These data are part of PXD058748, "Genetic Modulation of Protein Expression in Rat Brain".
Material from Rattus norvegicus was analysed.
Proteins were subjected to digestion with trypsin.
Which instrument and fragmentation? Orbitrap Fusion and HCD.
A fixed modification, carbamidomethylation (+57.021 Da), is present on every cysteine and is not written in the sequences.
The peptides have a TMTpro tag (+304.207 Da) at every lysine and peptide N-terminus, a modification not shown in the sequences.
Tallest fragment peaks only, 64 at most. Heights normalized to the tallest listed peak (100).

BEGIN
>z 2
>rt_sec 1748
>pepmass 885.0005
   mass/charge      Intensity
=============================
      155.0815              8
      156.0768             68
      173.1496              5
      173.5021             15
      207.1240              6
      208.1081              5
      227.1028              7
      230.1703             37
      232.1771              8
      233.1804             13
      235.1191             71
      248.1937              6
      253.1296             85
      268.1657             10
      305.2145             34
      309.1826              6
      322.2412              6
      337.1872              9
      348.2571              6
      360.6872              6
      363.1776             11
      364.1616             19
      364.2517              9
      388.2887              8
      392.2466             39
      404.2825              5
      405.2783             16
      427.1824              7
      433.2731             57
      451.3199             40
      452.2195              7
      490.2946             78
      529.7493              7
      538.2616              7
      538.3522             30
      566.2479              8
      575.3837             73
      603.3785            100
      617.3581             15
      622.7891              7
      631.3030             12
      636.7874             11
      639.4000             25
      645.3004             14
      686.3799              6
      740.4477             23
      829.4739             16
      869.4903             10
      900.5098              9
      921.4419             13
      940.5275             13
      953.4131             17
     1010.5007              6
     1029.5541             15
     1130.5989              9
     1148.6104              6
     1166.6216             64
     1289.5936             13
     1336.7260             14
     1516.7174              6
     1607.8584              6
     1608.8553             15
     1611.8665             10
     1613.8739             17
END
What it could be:
  QGLPEAETTSK [0.99]
Modifications: only the fixed ones | Molecular formula: C64[13C]14H131N15[15N]4O26 | Calculated mass: 1767.9864 Da | Matched intensity: 50% | Cleavages seen: 9 of 10 | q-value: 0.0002 | Neutral mass: 1767.986 Da | Order not fixed by the main ion series: P4-E5
Peaks accounted for:
- y1, 451.32
- y2, 538.35
- y3, 639.40
- y4, 740.45
- y5, 869.49
- y6, 940.53
- y8, 1166.62
- y10, 1336.73
- b1, 433.27
- b2, 490.29
- b3, 603.38
- b5, 829.47
- b6, 900.51
- b7, 1029.55
- b8, 1130.60
- y8-H2O, 1148.61
- a1, 405.28
- a3, 575.38
- PE internal, 227.10
- GLP internal, 268.17
- PEAE internal, 427.18
- cleaved tag, 305.21